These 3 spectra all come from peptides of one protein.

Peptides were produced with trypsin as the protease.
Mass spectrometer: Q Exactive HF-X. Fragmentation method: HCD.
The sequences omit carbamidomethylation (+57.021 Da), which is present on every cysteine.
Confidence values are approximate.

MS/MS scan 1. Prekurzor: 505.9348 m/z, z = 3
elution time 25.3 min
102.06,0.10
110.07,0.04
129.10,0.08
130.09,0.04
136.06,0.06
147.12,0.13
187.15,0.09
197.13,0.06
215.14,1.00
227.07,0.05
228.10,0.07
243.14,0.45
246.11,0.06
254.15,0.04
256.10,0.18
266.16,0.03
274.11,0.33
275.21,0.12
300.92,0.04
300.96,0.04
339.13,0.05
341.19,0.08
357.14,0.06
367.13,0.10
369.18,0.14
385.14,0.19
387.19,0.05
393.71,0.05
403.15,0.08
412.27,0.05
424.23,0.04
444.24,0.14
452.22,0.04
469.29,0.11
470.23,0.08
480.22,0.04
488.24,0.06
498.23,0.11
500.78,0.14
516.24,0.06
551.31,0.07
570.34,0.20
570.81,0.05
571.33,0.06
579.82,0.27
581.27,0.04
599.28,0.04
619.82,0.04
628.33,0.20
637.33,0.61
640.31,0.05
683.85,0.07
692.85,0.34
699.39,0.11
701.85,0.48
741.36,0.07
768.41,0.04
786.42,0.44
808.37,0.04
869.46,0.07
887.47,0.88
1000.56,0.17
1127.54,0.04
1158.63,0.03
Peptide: IEN[Deamidated]GTITSETGHKK, 99%
Peak assignments: 102.06 -> immonium E | 110.07 -> immonium H | 129.10 -> y1-H2O | 130.09 -> y1-NH3 | 147.12 -> y1 | 215.14 -> a2 | 243.14 -> b2 | 256.10 -> int. N[Deamidated]GT-H2O | 266.16 -> int. HK | 274.11 -> int. N[Deamidated]GT | 275.21 -> y2 | 387.19 -> int. N[Deamidated]GTI | 393.71 -> y7^2 | 403.15 -> int. EN[Deamidated]GT | 412.27 -> y3 | 424.23 -> int. TGHK | 444.24 -> y8^2 | 469.29 -> y4 | 488.24 -> a5 | 498.23 -> b5-H2O | 500.78 -> y9^2 | 516.24 -> b5 | 551.31 -> y10^2 | 570.34 -> y5 | 570.81 -> y11-H2O^2 | 579.82 -> y11^2 | 628.33 -> y12-H2O^2 | 637.33 -> y12^2 | 692.85 -> y13-H2O^2 | 699.39 -> y6 | 701.85 -> y13^2 | 768.41 -> y7-H2O | 786.42 -> y7 | 869.46 -> y8-H2O | 887.47 -> y8 | 1000.56 -> y9 | 1158.63 -> y11

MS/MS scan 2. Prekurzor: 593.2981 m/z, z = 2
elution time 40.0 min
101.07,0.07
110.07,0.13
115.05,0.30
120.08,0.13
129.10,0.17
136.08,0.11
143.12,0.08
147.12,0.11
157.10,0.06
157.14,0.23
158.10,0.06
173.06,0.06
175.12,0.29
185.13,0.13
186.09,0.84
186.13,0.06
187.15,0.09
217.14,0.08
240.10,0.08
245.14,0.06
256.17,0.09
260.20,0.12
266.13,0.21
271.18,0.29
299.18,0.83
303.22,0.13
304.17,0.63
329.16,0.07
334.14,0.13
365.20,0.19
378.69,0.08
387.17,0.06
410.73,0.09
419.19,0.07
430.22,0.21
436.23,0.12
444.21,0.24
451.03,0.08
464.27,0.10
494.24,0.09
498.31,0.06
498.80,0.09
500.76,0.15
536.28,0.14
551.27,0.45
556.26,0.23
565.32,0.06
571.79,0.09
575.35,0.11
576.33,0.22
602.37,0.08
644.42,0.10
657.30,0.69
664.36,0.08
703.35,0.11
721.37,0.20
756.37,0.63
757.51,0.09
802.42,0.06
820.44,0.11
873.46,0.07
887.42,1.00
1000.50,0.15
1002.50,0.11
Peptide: [Carbamyl]-AAIMVTHDER, 90%
Peak assignments: 110.07 -> immonium H | 115.05 -> b1 | 157.14 -> int. AI-CO | 158.10 -> a2 | 175.12 -> y1 | 185.13 -> int. AI | 186.09 -> b2 | 217.14 -> int. IM-CO | 245.14 -> int. IM | 271.18 -> a3 | 299.18 -> b3 | 304.17 -> y2 | 329.16 -> y5^2 | 378.69 -> y6^2 | 430.22 -> b4 | 444.21 -> y7^2 | 500.76 -> y8^2 | 536.28 -> y9^2 | 556.26 -> y4 | 657.30 -> y5 | 756.37 -> y6 | 887.42 -> y7 | 1000.50 -> y8

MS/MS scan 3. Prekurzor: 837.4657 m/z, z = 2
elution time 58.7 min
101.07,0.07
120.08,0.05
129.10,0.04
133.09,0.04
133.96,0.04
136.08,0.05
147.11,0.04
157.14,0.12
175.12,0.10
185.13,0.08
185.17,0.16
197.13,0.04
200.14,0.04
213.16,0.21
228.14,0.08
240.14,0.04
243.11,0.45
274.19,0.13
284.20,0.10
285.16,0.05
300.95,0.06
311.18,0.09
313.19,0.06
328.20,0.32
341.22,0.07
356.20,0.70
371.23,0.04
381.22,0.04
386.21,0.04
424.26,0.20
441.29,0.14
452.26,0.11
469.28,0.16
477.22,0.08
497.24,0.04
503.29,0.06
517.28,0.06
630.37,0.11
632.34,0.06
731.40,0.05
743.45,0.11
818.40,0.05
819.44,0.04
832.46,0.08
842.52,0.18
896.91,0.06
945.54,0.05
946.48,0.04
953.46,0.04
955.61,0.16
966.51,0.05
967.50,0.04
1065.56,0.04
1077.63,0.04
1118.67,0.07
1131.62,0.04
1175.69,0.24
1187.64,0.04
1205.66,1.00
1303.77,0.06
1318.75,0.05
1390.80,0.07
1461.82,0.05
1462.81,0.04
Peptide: GANLIPYLTVEDQLK, 90%
Peak assignments: 101.07 -> a2 | 129.10 -> y1-H2O | 136.08 -> immonium Y | 147.11 -> y1 | 200.14 -> int. NL-CO | 228.14 -> int. NL | 243.11 -> b3 | 328.20 -> a4 | 341.22 -> int. NLI | 356.20 -> b4 | 371.23 -> y3-NH3 | 441.29 -> a5 | 452.26 -> b5-NH3 | 469.28 -> b5 | 503.29 -> y4 | 632.34 -> y5 | 731.40 -> y6 | 832.46 -> y7 | 945.54 -> y8 | 1187.64 -> y10-H2O | 1205.66 -> y10 | 1318.75 -> y11

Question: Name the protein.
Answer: ABC transporter ATP-binding protein (BTBSAS_10224, A0A1D2KCC4, Brochothrix thermosphacta).

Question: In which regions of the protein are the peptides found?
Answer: GANLIPYLTVEDQLK (94-108), AAIMVTHDER (194-203), IENGTITSETGHKK (214-227).

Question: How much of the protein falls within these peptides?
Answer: 17% of the protein: 39 of 230 residues.